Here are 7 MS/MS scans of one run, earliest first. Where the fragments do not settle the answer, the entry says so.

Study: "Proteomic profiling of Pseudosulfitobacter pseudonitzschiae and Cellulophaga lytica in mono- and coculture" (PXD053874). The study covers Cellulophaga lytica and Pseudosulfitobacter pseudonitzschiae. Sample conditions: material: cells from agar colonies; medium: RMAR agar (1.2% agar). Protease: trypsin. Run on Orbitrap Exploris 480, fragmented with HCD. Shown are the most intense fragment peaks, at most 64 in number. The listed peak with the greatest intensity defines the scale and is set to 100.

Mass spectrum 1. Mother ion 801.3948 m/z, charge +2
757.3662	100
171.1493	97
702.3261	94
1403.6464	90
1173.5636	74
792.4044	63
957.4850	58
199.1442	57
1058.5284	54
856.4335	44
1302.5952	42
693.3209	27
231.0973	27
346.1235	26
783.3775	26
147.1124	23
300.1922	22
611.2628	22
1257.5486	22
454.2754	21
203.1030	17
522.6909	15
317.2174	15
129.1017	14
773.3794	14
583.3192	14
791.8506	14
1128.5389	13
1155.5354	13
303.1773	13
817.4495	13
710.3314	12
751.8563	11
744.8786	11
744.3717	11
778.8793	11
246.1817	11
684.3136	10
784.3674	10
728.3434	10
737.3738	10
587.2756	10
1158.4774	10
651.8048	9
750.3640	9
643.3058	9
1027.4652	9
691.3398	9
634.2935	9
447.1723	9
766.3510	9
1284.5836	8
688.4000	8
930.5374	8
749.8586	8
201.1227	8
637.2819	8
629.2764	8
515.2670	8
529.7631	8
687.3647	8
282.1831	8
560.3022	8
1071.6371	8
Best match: VVTEDTTVC[+71.0371]EHAVK (confidence 90%)
Assignments:
757.3662	100 y_6
171.1493	97 a_2
702.3261	94 y_12^2
1403.6464	90 y_12
1173.5636	74 y_10
792.4044	63 ?
957.4850	58 y_8
199.1442	57 b_2
1058.5284	54 y_9
856.4335	44 y_7
1302.5952	42 y_11
693.3209	27 y_12-H2O^2
231.0973	27 internal-TE
346.1235	26 internal-TED
783.3775	26 ?
147.1124	23 y_1
300.1922	22 b_3
611.2628	22 ?
1257.5486	22 ?
454.2754	21 y_4
203.1030	17 internal-TT
522.6909	15 ?
317.2174	15 y_3
129.1017	14 y_1-H2O
773.3794	14 ?
583.3192	14 y_5
791.8506	14 ?
1128.5389	13 ?
1155.5354	13 y_10-H2O
303.1773	13 ?
817.4495	13 ?
710.3314	12 ?
751.8563	11 y_13^2
744.8786	11 ?
744.3717	11 ?
778.8793	11 ?
246.1817	11 y_2
684.3136	10 ?
784.3674	10 ?
728.3434	10 b_13^2
737.3738	10 ?
587.2756	10 y_10^2
1158.4774	10 ?
651.8048	9 y_11^2
750.3640	9 ?
643.3058	9 ?
1027.4652	9 ?
691.3398	9 ?
634.2935	9 ?
447.1723	9 internal-TEDT
766.3510	9 ?
1284.5836	8 y_11-H2O
688.4000	8 ?
930.5374	8 ?
749.8586	8 ?
201.1227	8 internal-VT
637.2819	8 ?
629.2764	8 ?
515.2670	8 ?
529.7631	8 y_9^2
687.3647	8 ?
282.1831	8 b_3-H2O
560.3022	8 ?
1071.6371	8 ?

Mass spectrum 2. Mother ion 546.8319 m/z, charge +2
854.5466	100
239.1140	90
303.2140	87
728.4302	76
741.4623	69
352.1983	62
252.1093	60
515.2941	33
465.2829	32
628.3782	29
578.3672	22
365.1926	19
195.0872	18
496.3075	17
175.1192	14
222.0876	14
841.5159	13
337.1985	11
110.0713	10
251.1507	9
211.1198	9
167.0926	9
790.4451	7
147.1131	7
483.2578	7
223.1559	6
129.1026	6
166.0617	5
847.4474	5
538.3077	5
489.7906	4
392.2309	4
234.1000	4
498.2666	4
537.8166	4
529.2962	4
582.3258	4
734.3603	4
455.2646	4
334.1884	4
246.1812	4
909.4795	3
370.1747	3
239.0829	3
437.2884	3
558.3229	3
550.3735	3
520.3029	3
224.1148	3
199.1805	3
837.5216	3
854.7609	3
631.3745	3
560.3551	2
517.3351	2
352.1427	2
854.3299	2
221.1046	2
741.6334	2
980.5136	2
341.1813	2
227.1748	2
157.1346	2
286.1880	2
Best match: THLLIPDKR (confidence 99%)
Explained intensity: 66%; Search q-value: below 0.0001
Assignments:
854.5466	100 y_7
239.1140	90 b_2
303.2140	87 y_2
728.4302	76 ?
741.4623	69 y_6
352.1983	62 b_3
252.1093	60 ?
515.2941	33 y_4
465.2829	32 b_4
628.3782	29 y_5
578.3672	22 b_5
365.1926	19 ?
195.0872	18 ?
496.3075	17 y_8^2
175.1192	14 y_1
222.0876	14 ?
841.5159	13 ?
337.1985	11 ?
110.0713	10 imm(H)
251.1507	9 internal-HL
211.1198	9 a_2
167.0926	9 ?
790.4451	7 b_7
147.1131	7 ?
483.2578	7 ?
223.1559	6 internal-HL-CO
129.1026	6 ?
166.0617	5 ?
847.4474	5 ?
538.3077	5 ?
489.7906	4 ?
392.2309	4 ?
234.1000	4 ?
498.2666	4 y_4-NH3
537.8166	4 ?
529.2962	4 ?
582.3258	4 ?
734.3603	4 ?
455.2646	4 ?
334.1884	4 b_3-H2O
246.1812	4 ?
909.4795	3 ?
370.1747	3 ?
239.0829	3 ?
437.2884	3 a_4
558.3229	3 ?
550.3735	3 a_5
520.3029	3 ?
224.1148	3 ?
199.1805	3 internal-LL-CO
837.5216	3 y_7-NH3
854.7609	3 ?
631.3745	3 ?
560.3551	2 b_5-H2O
517.3351	2 ?
352.1427	2 ?
854.3299	2 ?
221.1046	2 b_2-H2O
741.6334	2 ?
980.5136	2 ?
341.1813	2 internal-PDK
227.1748	2 internal-LL
157.1346	2 ?
286.1880	2 y_2-NH3
Probable second peptide in the scan: GGHIPNTGIVK, charge 2, m/z 546.81; its peaks: y_1 147.1131, y_2 246.1812, b_3 252.1093, b_4 365.1926, y_5 517.3351, y_6 631.3745, y_7 728.4302, b_8 734.3603, y_8 841.5159, b_9 847.4474

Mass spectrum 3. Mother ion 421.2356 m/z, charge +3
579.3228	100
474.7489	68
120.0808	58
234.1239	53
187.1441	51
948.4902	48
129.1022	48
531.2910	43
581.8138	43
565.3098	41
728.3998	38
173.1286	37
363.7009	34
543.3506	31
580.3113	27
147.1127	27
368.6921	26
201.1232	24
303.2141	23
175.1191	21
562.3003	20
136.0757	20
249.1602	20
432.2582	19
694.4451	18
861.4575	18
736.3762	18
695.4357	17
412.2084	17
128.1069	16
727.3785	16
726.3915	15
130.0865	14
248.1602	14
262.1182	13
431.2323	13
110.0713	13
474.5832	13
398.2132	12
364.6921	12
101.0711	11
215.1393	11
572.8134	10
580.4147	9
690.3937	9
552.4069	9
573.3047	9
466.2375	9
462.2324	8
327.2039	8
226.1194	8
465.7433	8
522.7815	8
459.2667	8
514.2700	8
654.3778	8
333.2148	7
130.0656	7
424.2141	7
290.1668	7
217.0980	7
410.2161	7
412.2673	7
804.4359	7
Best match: VTLSGNKWQTK (confidence 99%)
Explained intensity: 36%; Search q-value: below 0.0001
Assignments:
579.3228	100 ?
474.7489	68 y_8^2
120.0808	58 ?
234.1239	53 ?
187.1441	51 ?
948.4902	48 y_8
129.1022	48 y_1-H2O
531.2910	43 y_9^2
581.8138	43 y_10^2
565.3098	41 ?
728.3998	38 ?
173.1286	37 a_2
363.7009	34 ?
543.3506	31 ?
580.3113	27 ?
147.1127	27 y_1
368.6921	26 ?
201.1232	24 b_2
303.2141	23 ?
175.1191	21 ?
562.3003	20 y_4
136.0757	20 ?
249.1602	20 ?
432.2582	19 ?
694.4451	18 ?
861.4575	18 y_7
736.3762	18 ?
695.4357	17 ?
412.2084	17 ?
128.1069	16 ?
727.3785	16 ?
726.3915	15 ?
130.0865	14 y_1-NH3
248.1602	14 y_2
262.1182	13 ?
431.2323	13 y_7^2
110.0713	13 ?
474.5832	13 ?
398.2132	12 ?
364.6921	12 ?
101.0711	11 imm(Q)
215.1393	11 ?
572.8134	10 y_10-H2O^2
580.4147	9 ?
690.3937	9 y_5
552.4069	9 ?
573.3047	9 y_10-NH3^2
466.2375	9 y_8-NH3^2
462.2324	8 ?
327.2039	8 ?
226.1194	8 ?
465.7433	8 y_8-H2O^2
522.7815	8 y_9-NH3^2
459.2667	8 ?
514.2700	8 ?
654.3778	8 ?
333.2148	7 ?
130.0656	7 ?
424.2141	7 ?
290.1668	7 ?
217.0980	7 ?
410.2161	7 ?
412.2673	7 ?
804.4359	7 y_6

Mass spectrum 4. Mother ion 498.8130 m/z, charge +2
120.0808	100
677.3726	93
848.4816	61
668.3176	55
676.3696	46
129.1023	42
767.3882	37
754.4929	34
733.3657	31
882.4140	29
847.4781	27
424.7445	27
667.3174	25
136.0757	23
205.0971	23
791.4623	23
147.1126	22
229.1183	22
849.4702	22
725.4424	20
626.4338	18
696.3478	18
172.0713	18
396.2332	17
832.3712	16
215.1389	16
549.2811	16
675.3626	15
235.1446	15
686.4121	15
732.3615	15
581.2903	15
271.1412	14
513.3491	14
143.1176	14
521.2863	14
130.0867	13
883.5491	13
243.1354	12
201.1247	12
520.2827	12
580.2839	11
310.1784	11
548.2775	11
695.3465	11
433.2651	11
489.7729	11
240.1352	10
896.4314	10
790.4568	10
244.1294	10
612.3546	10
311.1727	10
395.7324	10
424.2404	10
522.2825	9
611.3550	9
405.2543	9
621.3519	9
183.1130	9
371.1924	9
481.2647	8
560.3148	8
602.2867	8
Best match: IEQLLRPK (confidence 90%)
Explained intensity: 15%; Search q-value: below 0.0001
Assignments:
120.0808	100 ?
677.3726	93 ?
848.4816	61 ?
668.3176	55 ?
676.3696	46 ?
129.1023	42 y_1-H2O
767.3882	37 ?
754.4929	34 y_6
733.3657	31 ?
882.4140	29 ?
847.4781	27 ?
424.7445	27 ?
667.3174	25 ?
136.0757	23 ?
205.0971	23 ?
791.4623	23 ?
147.1126	22 y_1
229.1183	22 ?
849.4702	22 ?
725.4424	20 ?
626.4338	18 y_5
696.3478	18 ?
172.0713	18 ?
396.2332	17 ?
832.3712	16 ?
215.1389	16 a_2
549.2811	16 ?
675.3626	15 ?
235.1446	15 ?
686.4121	15 ?
732.3615	15 ?
581.2903	15 ?
271.1412	14 ?
513.3491	14 y_4
143.1176	14 ?
521.2863	14 ?
130.0867	13 y_1-NH3
883.5491	13 ?
243.1354	12 b_2
201.1247	12 ?
520.2827	12 ?
580.2839	11 ?
310.1784	11 ?
548.2775	11 ?
695.3465	11 ?
433.2651	11 y_7-H2O^2
489.7729	11 ?
240.1352	10 ?
896.4314	10 ?
790.4568	10 ?
244.1294	10 ?
612.3546	10 ?
311.1727	10 ?
395.7324	10 ?
424.2404	10 ?
522.2825	9 ?
611.3550	9 ?
405.2543	9 ?
621.3519	9 ?
183.1130	9 ?
371.1924	9 b_3
481.2647	8 ?
560.3148	8 ?
602.2867	8 ?

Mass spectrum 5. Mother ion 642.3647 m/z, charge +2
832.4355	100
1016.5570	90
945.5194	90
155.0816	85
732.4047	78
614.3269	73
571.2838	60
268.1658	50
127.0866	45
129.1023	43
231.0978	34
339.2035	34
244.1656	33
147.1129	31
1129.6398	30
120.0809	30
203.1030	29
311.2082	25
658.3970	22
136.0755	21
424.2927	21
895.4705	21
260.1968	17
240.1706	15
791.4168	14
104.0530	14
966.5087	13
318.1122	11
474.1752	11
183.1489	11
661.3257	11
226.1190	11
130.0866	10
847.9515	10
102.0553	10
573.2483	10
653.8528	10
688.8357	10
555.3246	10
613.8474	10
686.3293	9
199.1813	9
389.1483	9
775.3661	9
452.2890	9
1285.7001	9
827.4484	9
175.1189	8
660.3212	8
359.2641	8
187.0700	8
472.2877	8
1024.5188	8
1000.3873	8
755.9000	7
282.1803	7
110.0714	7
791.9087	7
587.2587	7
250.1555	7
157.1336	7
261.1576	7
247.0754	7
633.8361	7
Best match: GPLALC[+71.0371]NNAVIK (confidence 90%)
Assignments:
832.4355	100 y_7
1016.5570	90 y_9
945.5194	90 y_8
155.0816	85 b_2
732.4047	78 ?
614.3269	73 ?
571.2838	60 ?
268.1658	50 b_3
127.0866	45 a_2
129.1023	43 y_1-H2O
231.0978	34 ?
339.2035	34 b_4
244.1656	33 ?
147.1129	31 y_1
1129.6398	30 y_10
120.0809	30 ?
203.1030	29 ?
311.2082	25 a_4
658.3970	22 ?
136.0755	21 ?
424.2927	21 a_5
895.4705	21 ?
260.1968	17 y_2
240.1706	15 a_3
791.4168	14 ?
104.0530	14 ?
966.5087	13 ?
318.1122	11 ?
474.1752	11 internal-C[+71.0371]NNA
183.1489	11 ?
661.3257	11 ?
226.1190	11 ?
130.0866	10 y_1-NH3
847.9515	10 ?
102.0553	10 ?
573.2483	10 ?
653.8528	10 ?
688.8357	10 ?
555.3246	10 ?
613.8474	10 y_11^2
686.3293	9 ?
199.1813	9 ?
389.1483	9 ?
775.3661	9 ?
452.2890	9 b_5
1285.7001	9 ?
827.4484	9 ?
175.1189	8 ?
660.3212	8 ?
359.2641	8 y_3
187.0700	8 ?
472.2877	8 ?
1024.5188	8 b_10
1000.3873	8 ?
755.9000	7 ?
282.1803	7 internal-PLA
110.0714	7 ?
791.9087	7 ?
587.2587	7 ?
250.1555	7 b_3-H2O
157.1336	7 ?
261.1576	7 ?
247.0754	7 ?
633.8361	7 ?

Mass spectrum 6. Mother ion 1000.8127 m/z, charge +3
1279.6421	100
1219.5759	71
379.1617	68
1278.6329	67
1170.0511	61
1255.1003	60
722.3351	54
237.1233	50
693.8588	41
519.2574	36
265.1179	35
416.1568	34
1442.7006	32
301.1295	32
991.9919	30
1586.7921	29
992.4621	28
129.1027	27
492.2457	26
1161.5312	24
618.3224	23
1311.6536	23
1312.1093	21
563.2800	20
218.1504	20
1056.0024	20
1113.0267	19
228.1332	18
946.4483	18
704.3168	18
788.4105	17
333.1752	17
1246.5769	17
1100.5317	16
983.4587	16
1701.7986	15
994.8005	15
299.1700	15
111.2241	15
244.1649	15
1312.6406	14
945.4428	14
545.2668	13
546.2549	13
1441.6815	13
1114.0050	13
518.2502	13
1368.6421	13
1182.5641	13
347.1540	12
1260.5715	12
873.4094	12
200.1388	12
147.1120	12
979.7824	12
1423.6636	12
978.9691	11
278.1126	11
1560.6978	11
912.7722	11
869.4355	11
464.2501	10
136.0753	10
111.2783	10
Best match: TYNLAVNNGENHLHGGTTGFDAVVWDAK (confidence 90%)
Explained intensity: 53%; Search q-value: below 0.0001
Assignments:
1279.6421	100 ?
1219.5759	71 y_23^2
379.1617	68 b_3
1278.6329	67 ?
1170.0511	61 y_22^2
1255.1003	60 y_24^2
722.3351	54 ?
237.1233	50 a_2
693.8588	41 ?
519.2574	36 y_4
265.1179	35 b_2
416.1568	34 ?
1442.7006	32 ?
301.1295	32 ?
991.9919	30 ?
1586.7921	29 ?
992.4621	28 ?
129.1027	27 y_1-H2O
492.2457	26 b_4
1161.5312	24 y_22-NH3^2
618.3224	23 y_5
1311.6536	23 y_25^2
1312.1093	21 ?
563.2800	20 b_5
218.1504	20 y_2
1056.0024	20 y_20^2
1113.0267	19 y_21^2
228.1332	18 internal-NL
946.4483	18 ?
704.3168	18 ?
788.4105	17 ?
333.1752	17 y_3
1246.5769	17 y_24-NH3^2
1100.5317	16 ?
983.4587	16 ?
1701.7986	15 ?
994.8005	15 p-H2O^3
299.1700	15 internal-NLA
111.2241	15 ?
244.1649	15 ?
1312.6406	14 ?
945.4428	14 ?
545.2668	13 b_5-H2O
546.2549	13 b_5-NH3
1441.6815	13 y_27-NH3^2
1114.0050	13 ?
518.2502	13 ?
1368.6421	13 y_26^2
1182.5641	13 ?
347.1540	12 ?
1260.5715	12 ?
873.4094	12 b_8-NH3
200.1388	12 y_2-H2O
147.1120	12 y_1
979.7824	12 ?
1423.6636	12 y_14
978.9691	11 ?
278.1126	11 internal-YN
1560.6978	11 b_14-NH3
912.7722	11 y_26^3
869.4355	11 ?
464.2501	10 a_4
136.0753	10 imm(Y)
111.2783	10 ?

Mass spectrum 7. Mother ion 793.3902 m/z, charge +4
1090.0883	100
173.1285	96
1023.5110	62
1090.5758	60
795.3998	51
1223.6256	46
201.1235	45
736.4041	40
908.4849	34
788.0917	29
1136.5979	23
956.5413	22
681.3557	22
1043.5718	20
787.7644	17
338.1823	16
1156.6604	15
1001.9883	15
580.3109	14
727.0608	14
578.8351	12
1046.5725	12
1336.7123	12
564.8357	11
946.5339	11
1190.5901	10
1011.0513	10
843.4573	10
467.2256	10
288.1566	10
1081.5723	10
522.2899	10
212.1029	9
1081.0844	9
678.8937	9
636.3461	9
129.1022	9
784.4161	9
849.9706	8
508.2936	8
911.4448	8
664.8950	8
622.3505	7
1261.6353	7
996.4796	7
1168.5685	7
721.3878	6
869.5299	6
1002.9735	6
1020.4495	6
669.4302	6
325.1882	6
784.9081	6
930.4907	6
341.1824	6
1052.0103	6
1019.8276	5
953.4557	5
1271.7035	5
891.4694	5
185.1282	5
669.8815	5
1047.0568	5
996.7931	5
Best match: IAETEKYPHVTFFFNGGREVPFDGEQR (confidence 60%)
Assignments:
1090.0883	100 ?
173.1285	96 ?
1023.5110	62 ?
1090.5758	60 ?
795.3998	51 ?
1223.6256	46 ?
201.1235	45 ?
736.4041	40 ?
908.4849	34 ?
788.0917	29 ?
1136.5979	23 ?
956.5413	22 ?
681.3557	22 ?
1043.5718	20 ?
787.7644	17 ?
338.1823	16 ?
1156.6604	15 ?
1001.9883	15 y_17^2
580.3109	14 ?
727.0608	14 ?
578.8351	12 ?
1046.5725	12 ?
1336.7123	12 ?
564.8357	11 ?
946.5339	11 ?
1190.5901	10 ?
1011.0513	10 ?
843.4573	10 ?
467.2256	10 ?
288.1566	10 ?
1081.5723	10 ?
522.2899	10 ?
212.1029	9 ?
1081.0844	9 ?
678.8937	9 ?
636.3461	9 ?
129.1022	9 ?
784.4161	9 ?
849.9706	8 ?
508.2936	8 ?
911.4448	8 ?
664.8950	8 ?
622.3505	7 ?
1261.6353	7 ?
996.4796	7 ?
1168.5685	7 y_20^2
721.3878	6 ?
869.5299	6 ?
1002.9735	6 ?
1020.4495	6 ?
669.4302	6 ?
325.1882	6 ?
784.9081	6 ?
930.4907	6 ?
341.1824	6 ?
1052.0103	6 ?
1019.8276	5 y_26^3
953.4557	5 ?
1271.7035	5 ?
891.4694	5 ?
185.1282	5 b_2
669.8815	5 ?
1047.0568	5 ?
996.7931	5 ?
Probable second peptide in the scan: TVSAEGKKEILSLDLNTLEYR, charge 3, m/z 793.77; its peaks: b_2 201.1235, b_3 288.1566, y_2 338.1823, y_3 467.2256, y_4 580.3109, y_5 681.3557, y_6 795.3998, y_7 908.4849, b_9 930.4907, y_8 1023.5110, b_10 1043.5718, y_9 1136.5979, b_11 1156.6604, y_10 1223.6256, y_11 1336.7123